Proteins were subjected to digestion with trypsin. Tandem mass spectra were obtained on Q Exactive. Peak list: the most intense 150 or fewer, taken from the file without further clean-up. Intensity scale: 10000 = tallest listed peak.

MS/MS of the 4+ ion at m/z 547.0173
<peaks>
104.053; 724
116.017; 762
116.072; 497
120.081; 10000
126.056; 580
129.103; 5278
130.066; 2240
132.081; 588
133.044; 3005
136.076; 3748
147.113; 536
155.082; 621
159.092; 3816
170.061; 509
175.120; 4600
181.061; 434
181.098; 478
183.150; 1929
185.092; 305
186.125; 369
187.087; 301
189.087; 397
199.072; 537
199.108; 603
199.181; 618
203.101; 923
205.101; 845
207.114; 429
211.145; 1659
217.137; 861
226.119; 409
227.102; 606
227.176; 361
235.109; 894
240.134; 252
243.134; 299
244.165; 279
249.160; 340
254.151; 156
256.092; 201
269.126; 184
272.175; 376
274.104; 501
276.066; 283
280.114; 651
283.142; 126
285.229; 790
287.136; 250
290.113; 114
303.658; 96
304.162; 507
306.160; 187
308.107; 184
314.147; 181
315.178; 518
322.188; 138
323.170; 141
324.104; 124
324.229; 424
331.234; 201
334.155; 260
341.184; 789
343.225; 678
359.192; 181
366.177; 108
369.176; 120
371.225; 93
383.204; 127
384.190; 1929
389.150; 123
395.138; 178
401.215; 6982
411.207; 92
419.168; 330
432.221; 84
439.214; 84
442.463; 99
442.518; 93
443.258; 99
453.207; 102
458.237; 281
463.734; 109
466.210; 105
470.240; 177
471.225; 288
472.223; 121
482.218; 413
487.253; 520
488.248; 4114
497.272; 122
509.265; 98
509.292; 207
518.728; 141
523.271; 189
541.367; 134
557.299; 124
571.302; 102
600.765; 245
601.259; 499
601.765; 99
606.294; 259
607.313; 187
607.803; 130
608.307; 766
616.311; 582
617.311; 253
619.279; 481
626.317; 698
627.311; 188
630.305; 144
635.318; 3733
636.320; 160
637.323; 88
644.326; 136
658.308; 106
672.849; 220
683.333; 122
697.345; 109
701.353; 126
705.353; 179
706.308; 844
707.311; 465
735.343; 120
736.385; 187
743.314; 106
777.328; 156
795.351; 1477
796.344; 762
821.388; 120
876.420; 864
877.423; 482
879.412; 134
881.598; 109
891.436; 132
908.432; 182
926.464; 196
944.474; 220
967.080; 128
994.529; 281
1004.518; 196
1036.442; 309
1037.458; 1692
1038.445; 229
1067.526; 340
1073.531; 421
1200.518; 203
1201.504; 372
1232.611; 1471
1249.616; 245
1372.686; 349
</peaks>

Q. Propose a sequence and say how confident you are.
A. ESGLKEGKDFWLC(cam)FSPER (confident)

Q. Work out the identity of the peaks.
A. 120.08 [imm(F)], 133.04 [imm(C(cam))], 159.09 [imm(W)], 175.12 [y1], 185.09 [int. SP], 186.13 [int. GK], 189.09 [a2], 199.07 [b2-H2O], 199.11 [int. PE-CO], 207.11 [int. FS-CO], 227.10 [int. PE], 235.11 [int. FS], 256.09 [b3-H2O], 274.10 [b3], 280.11 [int. C(cam)F-CO], 287.14 [y2-NH3], 304.16 [y2], 306.16 [int. FW-CO], 308.11 [int. C(cam)F], 334.16 [int. FW], 369.18 [b4-H2O], 383.20 [y3-H2O], 384.19 [y3-NH3], 395.14 [int. C(cam)FS], 401.22 [y3], 463.73 [b9-H2O(2+)], 470.24 [y4-H2O], 471.23 [y4-NH3], 488.25 [y4], 497.27 [b5-H2O], 626.32 [b6-H2O], 630.31 [b11-H2O(2+)], 635.32 [y5], 636.32 [y5 M+1], 637.32 [y5 M+2], 644.33 [b6], 683.33 [b7-H2O], 701.35 [b7], 795.35 [y6], 908.43 [y7], 926.46 [b9-H2O], 944.47 [b9], 1073.53 [b10-H2O], 1372.69 [b12-H2O]
Probable second peptide in the scan: LPLLYC(cam)GLSHC(cam)FR, charge 3, m/z 545.95; its peaks: 211.15 [b2], 322.19 [y2], 324.23 [b3], 482.22 [y3], 619.28 [y4], 706.31 [y5], 876.42 [y7], 1036.44 [y8]